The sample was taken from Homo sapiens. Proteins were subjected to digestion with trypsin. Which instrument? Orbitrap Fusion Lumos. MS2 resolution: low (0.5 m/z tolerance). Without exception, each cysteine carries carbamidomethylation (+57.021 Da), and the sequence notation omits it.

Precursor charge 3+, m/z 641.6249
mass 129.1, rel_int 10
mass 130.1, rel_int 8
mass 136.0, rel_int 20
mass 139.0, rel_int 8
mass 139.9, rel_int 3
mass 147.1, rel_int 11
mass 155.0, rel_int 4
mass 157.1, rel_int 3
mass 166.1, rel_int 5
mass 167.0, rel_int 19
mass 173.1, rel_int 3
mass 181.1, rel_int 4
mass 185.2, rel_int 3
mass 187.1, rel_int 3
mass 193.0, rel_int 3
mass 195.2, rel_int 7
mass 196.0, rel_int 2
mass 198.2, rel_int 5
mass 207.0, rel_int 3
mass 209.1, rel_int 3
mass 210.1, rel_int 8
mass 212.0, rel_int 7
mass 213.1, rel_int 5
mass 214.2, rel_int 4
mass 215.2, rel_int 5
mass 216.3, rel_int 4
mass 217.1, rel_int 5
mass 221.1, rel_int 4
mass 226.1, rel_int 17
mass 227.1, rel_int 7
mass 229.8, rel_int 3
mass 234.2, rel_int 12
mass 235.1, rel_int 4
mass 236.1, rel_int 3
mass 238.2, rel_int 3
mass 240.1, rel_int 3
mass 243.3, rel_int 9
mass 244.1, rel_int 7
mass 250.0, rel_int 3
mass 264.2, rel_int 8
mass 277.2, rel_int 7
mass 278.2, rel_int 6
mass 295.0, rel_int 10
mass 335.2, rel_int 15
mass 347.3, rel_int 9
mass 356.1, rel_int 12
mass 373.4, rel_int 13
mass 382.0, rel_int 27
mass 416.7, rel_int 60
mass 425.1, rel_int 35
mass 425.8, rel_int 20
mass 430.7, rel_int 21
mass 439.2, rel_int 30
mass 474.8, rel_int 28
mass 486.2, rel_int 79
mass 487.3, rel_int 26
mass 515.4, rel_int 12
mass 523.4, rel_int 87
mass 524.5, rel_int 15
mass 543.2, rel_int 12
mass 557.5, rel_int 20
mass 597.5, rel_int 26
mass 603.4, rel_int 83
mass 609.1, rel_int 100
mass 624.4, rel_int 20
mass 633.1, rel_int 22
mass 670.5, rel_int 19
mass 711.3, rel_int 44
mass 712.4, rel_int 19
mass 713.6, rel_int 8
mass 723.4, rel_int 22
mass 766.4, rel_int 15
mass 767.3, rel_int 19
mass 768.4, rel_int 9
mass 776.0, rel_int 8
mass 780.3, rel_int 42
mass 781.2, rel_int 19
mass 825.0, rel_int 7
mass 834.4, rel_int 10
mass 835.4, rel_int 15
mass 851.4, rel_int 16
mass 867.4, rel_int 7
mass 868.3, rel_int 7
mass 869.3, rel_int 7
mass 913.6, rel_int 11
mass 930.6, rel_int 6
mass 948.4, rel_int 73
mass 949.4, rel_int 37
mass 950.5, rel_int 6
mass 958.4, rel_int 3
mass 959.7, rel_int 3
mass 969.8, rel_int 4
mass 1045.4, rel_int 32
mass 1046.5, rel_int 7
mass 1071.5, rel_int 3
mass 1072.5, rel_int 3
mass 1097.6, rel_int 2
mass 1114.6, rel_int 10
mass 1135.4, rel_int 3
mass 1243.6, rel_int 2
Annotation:
147.1  y1
234.2  y2
335.2  y3
723.4  y7
851.4  y8
948.4  y9
474.8  y9 2+
1045.4  y10
523.4  y10 2+
486.2  b4
711.3  b6
356.1  b6 2+
1072.5  b9
129.1  y1-H2O
217.1  y2-NH3
834.4  y8-NH3
1114.6  y11-H3PO4
767.3  y14-H2O 2+
226.1  b2-H2O
780.3  b7-H3PO4
439.2  b8-H3PO4 2+
670.5  y13-H3PO4 2+ or y12 2+
609.1  prec-H3PO4 3+
487.3  b4 13C
712.4  b6 13C
781.2  b7-H3PO4 13C
949.4  y9 13C
1046.5  y10 13C
Potential peptides:
  SRQNPQS[+79.9663]PPQDSSVTSK 99%
Share of listed intensity explained: 52%; Backbone bonds with an ion: 9 of 16; Protein: Protein deacetylase HDAC6 (HDAC6, Q9UBN7); Position in protein: 16-32; Species: Homo sapiens; Precursor neutral mass: 1921.853 Da; Residues whose order the peaks leave open: S1-N4, P5-Q6, D11-V14